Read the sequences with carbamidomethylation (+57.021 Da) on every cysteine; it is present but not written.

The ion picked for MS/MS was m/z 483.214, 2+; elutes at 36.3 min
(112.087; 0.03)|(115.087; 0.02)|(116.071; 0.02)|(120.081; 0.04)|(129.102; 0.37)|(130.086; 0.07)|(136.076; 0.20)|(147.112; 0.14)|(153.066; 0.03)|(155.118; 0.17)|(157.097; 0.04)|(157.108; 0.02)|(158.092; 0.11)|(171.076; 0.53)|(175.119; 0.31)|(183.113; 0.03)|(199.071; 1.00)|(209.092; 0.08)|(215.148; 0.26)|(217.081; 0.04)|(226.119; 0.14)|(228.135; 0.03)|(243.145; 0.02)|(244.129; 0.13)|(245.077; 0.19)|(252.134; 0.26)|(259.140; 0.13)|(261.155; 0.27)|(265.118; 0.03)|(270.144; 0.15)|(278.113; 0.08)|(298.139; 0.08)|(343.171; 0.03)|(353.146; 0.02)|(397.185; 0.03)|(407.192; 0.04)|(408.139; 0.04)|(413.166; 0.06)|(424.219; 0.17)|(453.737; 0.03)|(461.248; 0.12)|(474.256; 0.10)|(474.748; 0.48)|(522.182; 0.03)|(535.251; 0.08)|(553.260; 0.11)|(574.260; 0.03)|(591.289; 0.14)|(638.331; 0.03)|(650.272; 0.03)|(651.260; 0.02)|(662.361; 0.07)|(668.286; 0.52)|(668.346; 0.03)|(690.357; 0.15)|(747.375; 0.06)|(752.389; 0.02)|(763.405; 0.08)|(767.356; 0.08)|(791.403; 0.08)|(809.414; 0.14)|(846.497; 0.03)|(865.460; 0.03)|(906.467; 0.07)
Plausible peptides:
1) (+26.02)-DGVDEYNK, fairly confident
Modifications: an acetaldehyde adduct on the N-terminus; Calculated monoisotopic mass: 964.4138 Da; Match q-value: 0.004; Order taken from the database: D1-G2
Marked peaks: [(129.10, "y1-H2O"), (130.09, "y1-NH3"), (136.08, "Imm-Y"), (147.11, "y1"), (157.10, "internal GV"), (171.08, "a2"), (199.07, "b2"), (217.08, "internal DE-CO"), (243.15, "y2-H2O"), (244.13, "y2-NH3"), (245.08, "internal DE"), (261.16, "y2"), (270.14, "a3"), (278.11, "internal YN"), (298.14, "b3"), (407.19, "y3-NH3"), (408.14, "internal DEY"), (413.17, "b4"), (424.22, "y3"), (522.18, "internal DEYN"), (535.25, "y4-H2O"), (553.26, "y4"), (650.27, "y5-H2O"), (651.26, "y5-NH3"), (668.29, "y5"), (767.36, "y6")]

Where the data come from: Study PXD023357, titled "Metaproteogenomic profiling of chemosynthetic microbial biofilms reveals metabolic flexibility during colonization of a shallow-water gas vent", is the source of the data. Protease: trypsin.